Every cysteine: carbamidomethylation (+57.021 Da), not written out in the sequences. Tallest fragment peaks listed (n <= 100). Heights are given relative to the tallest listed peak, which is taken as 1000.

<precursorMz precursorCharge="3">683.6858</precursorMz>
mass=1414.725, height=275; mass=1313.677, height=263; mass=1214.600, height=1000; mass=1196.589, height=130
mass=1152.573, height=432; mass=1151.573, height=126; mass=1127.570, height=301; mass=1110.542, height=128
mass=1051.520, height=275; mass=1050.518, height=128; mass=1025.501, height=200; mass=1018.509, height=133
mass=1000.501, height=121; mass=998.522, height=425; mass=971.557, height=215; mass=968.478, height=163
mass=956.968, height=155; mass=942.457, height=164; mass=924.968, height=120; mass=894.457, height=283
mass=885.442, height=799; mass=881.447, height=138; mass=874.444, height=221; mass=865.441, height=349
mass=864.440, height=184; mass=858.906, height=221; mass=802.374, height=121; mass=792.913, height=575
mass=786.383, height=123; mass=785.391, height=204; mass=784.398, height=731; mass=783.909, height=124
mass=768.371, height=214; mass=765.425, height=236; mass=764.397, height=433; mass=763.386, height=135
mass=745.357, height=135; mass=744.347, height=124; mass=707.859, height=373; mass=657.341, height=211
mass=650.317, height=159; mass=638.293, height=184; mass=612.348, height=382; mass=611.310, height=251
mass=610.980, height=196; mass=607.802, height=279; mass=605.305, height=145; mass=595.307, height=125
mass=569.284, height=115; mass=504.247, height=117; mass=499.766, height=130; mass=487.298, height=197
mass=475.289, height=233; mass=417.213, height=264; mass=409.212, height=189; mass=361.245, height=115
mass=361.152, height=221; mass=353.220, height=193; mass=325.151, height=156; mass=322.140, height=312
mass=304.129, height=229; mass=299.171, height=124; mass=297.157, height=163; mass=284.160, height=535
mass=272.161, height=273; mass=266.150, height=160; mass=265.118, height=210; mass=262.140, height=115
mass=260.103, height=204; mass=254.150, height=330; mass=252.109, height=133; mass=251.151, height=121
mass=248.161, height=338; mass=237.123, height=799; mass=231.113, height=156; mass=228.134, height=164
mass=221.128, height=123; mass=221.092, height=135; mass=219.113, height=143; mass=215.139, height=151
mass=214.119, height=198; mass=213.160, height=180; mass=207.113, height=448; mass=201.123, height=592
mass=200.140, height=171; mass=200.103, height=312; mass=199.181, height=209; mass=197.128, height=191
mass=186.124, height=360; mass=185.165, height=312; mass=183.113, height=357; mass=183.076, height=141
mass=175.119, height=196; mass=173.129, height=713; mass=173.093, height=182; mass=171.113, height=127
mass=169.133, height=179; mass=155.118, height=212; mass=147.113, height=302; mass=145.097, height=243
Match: LSTYGLTVSELTGDHNLTK
Confidence: 0.99
Modifications: none | Formula: C89H145N23O32 | Calculated mass: 2048.0426 Da | Mass error: -3.4 ppm | Bond coverage: 17 of 18 | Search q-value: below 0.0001 | Source protein: U5 small nuclear ribonucleoprotein 200 kDa helicase (NEMVEDRAFT_v1g158557, A7RH22) | Protein positions: 559-577 | Neutral mass: 2048.036 Da | Order not fixed by the main ion series: G13-D14
Marked peaks:
  1214.600 y11+
  885.442 y8+
  237.123 int TY-CO
  784.398 y7+
  173.129 a2+
  201.123 b2+
  792.913 y15++
  284.160 b3-H2O+
  764.397 y14++
  998.522 y9+
  612.348 y5+
  707.859 y13++
  183.113 b2-H2O+
  865.441 y16-H2O++
  248.161 y2+
  254.150 int GLT-H2O
  322.140 int TYG
  147.113 y1+
  1127.570 y10+
  607.802 y11++
  1414.725 y13+
  1051.520 b10+
  272.161 int GLT
  1313.677 y12+
  475.289 y4+
  304.129 int TYG-H2O
  874.444 y16++
  657.341 y12++
  265.118 int TY
  197.128 int LT-H2O
  200.140 int NL-CO
  228.134 int NL
  968.478 y18++
  215.139 int LT
  221.092 int YG
  252.109 int HN
  1196.589 y11-H2O+
  499.766 y9++
  1110.542 y10-NH3+
  171.113 int GL
  783.909 y15-H2O++
  924.968 y17++
  504.247 b5-H2O+
  361.245 y3+

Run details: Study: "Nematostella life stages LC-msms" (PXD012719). Source species: Nematostella vectensis. For digestion, trypsin was used. Note that the data were acquired on Q Exactive with HCD fragmentation.